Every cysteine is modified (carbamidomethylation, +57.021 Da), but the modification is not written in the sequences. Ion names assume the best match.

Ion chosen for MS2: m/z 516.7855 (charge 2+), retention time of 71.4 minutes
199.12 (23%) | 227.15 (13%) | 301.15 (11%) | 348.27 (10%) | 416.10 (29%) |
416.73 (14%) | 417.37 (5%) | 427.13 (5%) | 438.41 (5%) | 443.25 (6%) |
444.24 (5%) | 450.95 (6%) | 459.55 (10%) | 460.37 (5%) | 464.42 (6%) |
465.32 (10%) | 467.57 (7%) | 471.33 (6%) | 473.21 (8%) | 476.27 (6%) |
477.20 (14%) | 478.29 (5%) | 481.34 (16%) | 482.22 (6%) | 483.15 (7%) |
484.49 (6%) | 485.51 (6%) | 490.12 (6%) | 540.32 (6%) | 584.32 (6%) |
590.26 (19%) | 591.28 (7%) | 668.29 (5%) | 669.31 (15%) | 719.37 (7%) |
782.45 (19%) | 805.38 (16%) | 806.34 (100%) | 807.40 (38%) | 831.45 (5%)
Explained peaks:
199.12  a2
227.15  b2
348.27  y2
443.25  b4
477.20  y3
478.29  y3 iso1
590.26  y4
591.28  y4 iso1
719.37  y5
806.34  y6
807.40  y6 iso1
Putative peptide: LISEIEYR(+10) (firm)
Calculated monoisotopic mass: 1031.5527 Da | Precursor error: +3.6 ppm | Explained intensity: 48% | Backbone bonds with an ion: 5 of 7 | Organism: Homo sapiens | Order not fixed by the main ion series: Y7-R8

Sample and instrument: The sample derives from Homo sapiens. The sample: strain: RPE-1; material: cell lysate; extract: GFP nanotrap immunoprecipitation; silac channels: GFP (light), GFP-SNX3 (medium), GFP-SNX12 (heavy). The protein sample was treated with trypsin for digestion. Acquired on LTQ Orbitrap Velos with CID. Fragment tolerance: 0.5 m/z.